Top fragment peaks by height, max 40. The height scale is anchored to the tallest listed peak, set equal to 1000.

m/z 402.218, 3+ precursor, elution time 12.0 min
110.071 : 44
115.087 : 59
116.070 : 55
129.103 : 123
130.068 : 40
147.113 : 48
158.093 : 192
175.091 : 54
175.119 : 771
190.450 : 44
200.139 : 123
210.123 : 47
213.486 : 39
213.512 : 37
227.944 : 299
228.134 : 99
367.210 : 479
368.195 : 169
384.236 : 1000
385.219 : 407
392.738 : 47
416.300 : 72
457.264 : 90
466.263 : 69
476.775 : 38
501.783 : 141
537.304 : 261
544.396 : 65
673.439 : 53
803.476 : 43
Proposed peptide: MAAEEEKKLR (prob. 99%)
PTMs: none | Chemical formula: C50H89N15O17S | Explained intensity: 39% | Bonds covered: 7 of 9 | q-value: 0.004 | Protein's organism: Heterocephalus glaber | Residues whose order the peaks leave open: K8-L9
Labelled peaks: y1-NH3 at 158.093; a2 at 175.091; y1 at 175.119; y3-NH3^2 at 200.139; y6-H2O^2 at 392.738; y3 at 416.300; y7-H2O^2 at 457.264; y7^2 at 466.263; y8^2 at 501.783; y9^2 at 537.304; y4 at 544.396; y5 at 673.439

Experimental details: The study's record names Mus musculus and Heterocephalus glaber. Recorded for this sample: extract: in-gel tryptic digest. The digest was prepared with trypsin. The peptide ions were fragmented by HCD; the mass spectrometer was Orbitrap Exploris 480.